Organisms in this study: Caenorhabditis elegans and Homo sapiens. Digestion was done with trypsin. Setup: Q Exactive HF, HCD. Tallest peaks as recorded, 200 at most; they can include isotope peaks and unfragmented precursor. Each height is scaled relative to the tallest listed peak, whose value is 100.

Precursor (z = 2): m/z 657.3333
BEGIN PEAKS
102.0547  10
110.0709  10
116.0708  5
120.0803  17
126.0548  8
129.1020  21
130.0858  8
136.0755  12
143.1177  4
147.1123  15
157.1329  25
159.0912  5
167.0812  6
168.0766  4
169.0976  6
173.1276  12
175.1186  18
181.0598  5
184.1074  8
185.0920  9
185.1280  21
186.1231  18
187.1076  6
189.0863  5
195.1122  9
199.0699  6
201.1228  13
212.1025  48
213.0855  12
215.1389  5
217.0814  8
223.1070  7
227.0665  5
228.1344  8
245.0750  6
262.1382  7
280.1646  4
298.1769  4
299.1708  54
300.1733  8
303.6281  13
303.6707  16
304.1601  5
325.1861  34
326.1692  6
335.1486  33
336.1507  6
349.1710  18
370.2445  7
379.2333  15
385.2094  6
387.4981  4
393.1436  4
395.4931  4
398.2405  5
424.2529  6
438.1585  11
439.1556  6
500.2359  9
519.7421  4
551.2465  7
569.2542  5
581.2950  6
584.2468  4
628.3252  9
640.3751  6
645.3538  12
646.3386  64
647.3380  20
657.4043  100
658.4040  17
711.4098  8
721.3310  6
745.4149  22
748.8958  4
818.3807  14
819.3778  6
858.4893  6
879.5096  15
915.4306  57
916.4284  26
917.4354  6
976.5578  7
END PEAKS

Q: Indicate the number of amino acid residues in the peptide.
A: Peptide length = 12 residues.

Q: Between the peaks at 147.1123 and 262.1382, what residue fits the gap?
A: Delta = 115.0259; match: asparagine (N) with deamidation (residue mass 115.0269).

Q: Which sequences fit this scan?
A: EDPNLVPSISN[Deamidated]K (confidence 99%)

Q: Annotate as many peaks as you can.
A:
a1	102.0547
y1-H2O	129.1020
y1-NH3	130.0858
y1	147.1123
a2	217.0814
b2-H2O	227.0665
b2	245.0750
y2	262.1382
internal PSI-H2O	280.1646
internal PSI	298.1769
internal PNL	325.1861
y3	349.1710
internal PSIS	385.2094
internal PNLV	424.2529
b4-H2O	438.1585
internal PSISN[Deamidated]	500.2359
b5-H2O	551.2465
b5	569.2542
y6-H2O	628.3252
y6	646.3386
y6 13C	647.3380
y8	858.4893

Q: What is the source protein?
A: Cytochrome c oxidase subunit 5B, mitochondrial (COX5B, P10606, Homo sapiens), residues 75 to 86.

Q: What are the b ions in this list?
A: b2 and b5.

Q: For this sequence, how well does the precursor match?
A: The m/z calculates to 657.3328, so the error is +0.7 ppm.

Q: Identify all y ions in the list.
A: y1, y2, y3, y6 and y8.